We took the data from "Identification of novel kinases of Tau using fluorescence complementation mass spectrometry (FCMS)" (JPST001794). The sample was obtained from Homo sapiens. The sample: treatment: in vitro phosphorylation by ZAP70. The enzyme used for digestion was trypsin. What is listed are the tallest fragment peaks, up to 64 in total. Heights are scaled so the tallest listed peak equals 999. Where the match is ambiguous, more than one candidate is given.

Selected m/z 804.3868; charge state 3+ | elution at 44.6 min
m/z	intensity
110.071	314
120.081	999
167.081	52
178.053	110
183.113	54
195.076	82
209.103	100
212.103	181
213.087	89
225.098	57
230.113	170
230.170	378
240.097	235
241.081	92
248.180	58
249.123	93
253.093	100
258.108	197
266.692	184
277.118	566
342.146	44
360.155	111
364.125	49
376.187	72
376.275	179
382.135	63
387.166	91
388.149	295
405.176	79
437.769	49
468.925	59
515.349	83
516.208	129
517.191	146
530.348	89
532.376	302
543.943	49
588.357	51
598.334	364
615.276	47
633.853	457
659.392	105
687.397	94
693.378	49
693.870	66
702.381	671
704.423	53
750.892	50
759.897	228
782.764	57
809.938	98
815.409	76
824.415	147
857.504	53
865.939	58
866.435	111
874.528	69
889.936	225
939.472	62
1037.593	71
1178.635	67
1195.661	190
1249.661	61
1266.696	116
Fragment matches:
m/z 376.275: y1 +K[TMT6plex]
m/z 532.376: y2 +R
m/z 266.692: y2²⁺
m/z 704.423: y4 +GD
m/z 874.528: y6 +GL
m/z 437.769: y6²⁺
m/z 1037.593: y7 +Y
m/z 1195.661: y9 +GT
m/z 598.334: y9²⁺
m/z 1266.696: y10 +A
m/z 633.853: y10²⁺
m/z 702.381: y11²⁺ +H
m/z 759.897: y12²⁺ +D
m/z 824.415: y13²⁺ +E
m/z 889.936: y14²⁺ +M
m/z 939.472: y15²⁺ +V
m/z 258.108: b2 +QE
m/z 405.176: b3 +F
m/z 515.349: y2-NH3
m/z 687.397: y4-NH3
m/z 857.504: y6-NH3
m/z 1178.635: y9-NH3
m/z 1249.661: y10-NH3
m/z 693.378: y11-H2O²⁺
m/z 693.870: y11-NH3²⁺
m/z 750.892: y12-H2O²⁺
m/z 815.409: y13-H2O²⁺
m/z 240.097: b2-H2O
m/z 241.081: b2-NH3
m/z 387.166: b3-H2O
m/z 388.149: b3-NH3
m/z 516.208: b4-H2O
m/z 517.191: b4-NH3
m/z 615.276: b5-H2O
m/z 230.113: a2
m/z 209.103: int(HA)
m/z 225.098: int(DH-CO)
m/z 249.123: int(EF-CO)
m/z 253.093: int(DH)
m/z 277.118: int(EF)
m/z 364.125: int(EDH-H2O)
m/z 376.187: int(FEV)
m/z 382.135: int(EDH)
m/z 110.071: Imm-H
m/z 120.081: Imm-F
m/z 230.170: intact tag
Candidates, best first:
- QEFEVMEDHAGTYGLGDRK[TMT6plex]: 99%
Mods: a TMT 6/10/11-plex tag on K19 | Calculated mass: 2410.1426 Da | Precursor mass error: -1.7 ppm | Bonds covered: 14 of 18 | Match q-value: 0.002 | Protein match: Microtubule-associated protein tau (MAPT, P10636) | Taxon: Homo sapiens | Neutral mass: 2410.139 Da